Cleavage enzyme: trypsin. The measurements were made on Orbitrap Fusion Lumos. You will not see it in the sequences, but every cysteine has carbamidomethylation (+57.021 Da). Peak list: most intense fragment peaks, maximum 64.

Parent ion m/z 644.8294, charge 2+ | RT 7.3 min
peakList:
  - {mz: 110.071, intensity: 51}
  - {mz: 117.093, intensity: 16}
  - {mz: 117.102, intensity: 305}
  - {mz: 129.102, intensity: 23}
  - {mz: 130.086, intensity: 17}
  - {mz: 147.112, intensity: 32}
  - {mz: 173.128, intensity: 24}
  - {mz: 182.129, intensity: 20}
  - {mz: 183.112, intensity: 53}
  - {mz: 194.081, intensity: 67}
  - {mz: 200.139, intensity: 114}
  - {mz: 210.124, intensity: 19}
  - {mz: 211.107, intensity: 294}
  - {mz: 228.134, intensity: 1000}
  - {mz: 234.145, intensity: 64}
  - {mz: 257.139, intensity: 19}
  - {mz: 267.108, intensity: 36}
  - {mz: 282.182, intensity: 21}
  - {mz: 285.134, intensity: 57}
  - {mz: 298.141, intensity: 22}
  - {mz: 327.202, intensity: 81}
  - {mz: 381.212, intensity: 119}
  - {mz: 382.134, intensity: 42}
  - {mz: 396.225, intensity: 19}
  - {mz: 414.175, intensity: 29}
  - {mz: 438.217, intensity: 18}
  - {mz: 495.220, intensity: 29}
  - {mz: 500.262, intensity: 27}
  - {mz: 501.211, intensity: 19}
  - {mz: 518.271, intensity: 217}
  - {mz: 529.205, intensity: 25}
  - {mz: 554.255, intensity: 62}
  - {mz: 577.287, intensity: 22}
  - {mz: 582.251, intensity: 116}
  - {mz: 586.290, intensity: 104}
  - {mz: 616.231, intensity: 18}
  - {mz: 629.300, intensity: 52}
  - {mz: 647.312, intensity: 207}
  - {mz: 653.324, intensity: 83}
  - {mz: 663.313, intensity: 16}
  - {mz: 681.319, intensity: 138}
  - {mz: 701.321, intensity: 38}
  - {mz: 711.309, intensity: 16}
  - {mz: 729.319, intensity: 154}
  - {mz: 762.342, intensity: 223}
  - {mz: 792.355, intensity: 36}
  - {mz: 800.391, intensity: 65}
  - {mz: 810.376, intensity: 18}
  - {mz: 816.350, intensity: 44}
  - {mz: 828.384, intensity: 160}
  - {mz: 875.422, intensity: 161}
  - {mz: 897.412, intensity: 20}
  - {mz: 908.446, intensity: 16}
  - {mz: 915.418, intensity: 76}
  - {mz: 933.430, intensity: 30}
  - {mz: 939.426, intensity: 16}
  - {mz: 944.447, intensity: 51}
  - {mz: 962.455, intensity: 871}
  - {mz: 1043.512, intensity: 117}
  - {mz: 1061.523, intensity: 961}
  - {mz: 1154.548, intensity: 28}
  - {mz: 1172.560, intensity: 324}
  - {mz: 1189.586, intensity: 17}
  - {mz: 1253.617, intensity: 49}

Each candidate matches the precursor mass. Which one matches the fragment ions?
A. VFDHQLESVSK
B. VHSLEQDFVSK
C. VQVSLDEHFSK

Answer: C (VQVSLDEHFSK). Counting the matched b and y ions gives 3 for A, 3 for B and 14 for C.

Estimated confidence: confident, 99%
Peaks accounted for: 110.071 [Imm-H] | 129.102 [y(1)-H2O] | 130.086 [y(1)-NH3] | 147.112 [y(1)] | 200.139 [a(2)] | 210.124 [b(2)-H2O] | 211.107 [b(2)-NH3] | 228.134 [b(2)] | 234.145 [y(2)] | 257.139 [internal-HF-CO] | 267.108 [internal-EH] | 285.134 [internal-HF] | 327.202 [b(3)] | 381.212 [y(3)] | 382.134 [internal-DEH] | 396.225 [b(4)-H2O] | 414.175 [internal-EHF] | 438.217 [y(7)++] | 495.220 [internal-LDEH] | 500.262 [y(4)-H2O] | 501.211 [internal-EHFS] | 518.271 [y(4)] | 529.205 [internal-DEHF] | 586.290 [y(10)-H2O++] | 629.300 [y(5)-H2O] | 647.312 [y(5)] | 762.342 [y(6)] | 875.422 [y(7)] | 908.446 [b(8)] | 944.447 [y(8)-H2O] | 962.455 [y(8)] | 1043.512 [y(9)-H2O] | 1061.523 [y(9)] | 1172.560 [y(10)-NH3] | 1189.586 [y(10)]